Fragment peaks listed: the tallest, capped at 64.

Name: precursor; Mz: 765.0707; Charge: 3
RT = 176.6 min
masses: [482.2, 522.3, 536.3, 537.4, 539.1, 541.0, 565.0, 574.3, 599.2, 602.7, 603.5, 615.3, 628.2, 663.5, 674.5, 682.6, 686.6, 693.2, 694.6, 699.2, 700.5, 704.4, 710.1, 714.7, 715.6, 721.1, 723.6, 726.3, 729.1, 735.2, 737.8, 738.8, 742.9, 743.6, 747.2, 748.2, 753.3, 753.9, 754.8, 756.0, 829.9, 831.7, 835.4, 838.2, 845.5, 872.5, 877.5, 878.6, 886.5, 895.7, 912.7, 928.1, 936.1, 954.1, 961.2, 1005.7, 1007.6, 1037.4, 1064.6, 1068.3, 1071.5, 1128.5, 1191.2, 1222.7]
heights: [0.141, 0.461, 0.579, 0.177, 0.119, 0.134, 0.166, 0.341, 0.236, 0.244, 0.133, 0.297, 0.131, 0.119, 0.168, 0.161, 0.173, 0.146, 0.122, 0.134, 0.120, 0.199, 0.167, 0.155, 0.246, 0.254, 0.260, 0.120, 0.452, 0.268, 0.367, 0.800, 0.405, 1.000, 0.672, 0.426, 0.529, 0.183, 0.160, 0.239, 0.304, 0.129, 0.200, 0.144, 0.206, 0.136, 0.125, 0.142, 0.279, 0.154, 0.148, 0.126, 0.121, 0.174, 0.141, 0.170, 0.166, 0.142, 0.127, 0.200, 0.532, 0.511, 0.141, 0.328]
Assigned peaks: 522.3 y4, 845.5 y7 +PLI, 1071.5 y9 +PE, 536.3 y9++, 1128.5 y10 +G, 565.0 y10++, 615.3 y11++ +T, 747.2 y13++ +YT, 599.2 b5, 1064.6 b10, 1222.7 b12 +TG, 829.9 b16++, 886.5 b17++ +I, 574.3 b11-H2O++
ID: (tmt)-ALGGASGGYTTGPEPLISLM(ox)R
Conf.: almost certain, 99%
Alternatives: n/a
Chemical formula: C97[13C]4H166N25[15N]O32S
From protein: Glycine C-acetyltransferase (Gcat, A0A0G2K2Q2)

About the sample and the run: Origin (species): Rattus norvegicus. Recorded for this sample: strain: Han Wistar (RjHan:WI); time: 12 weeks on diet; diet: CDAA and CSAA animals mixed in one TMT plex. Enzyme used for proteolysis: trypsin. The measurements used Orbitrap Fusion Lumos as the mass spectrometer and CID for fragmentation. Fragments were measured at unit resolution, so match them within 0.5 m/z.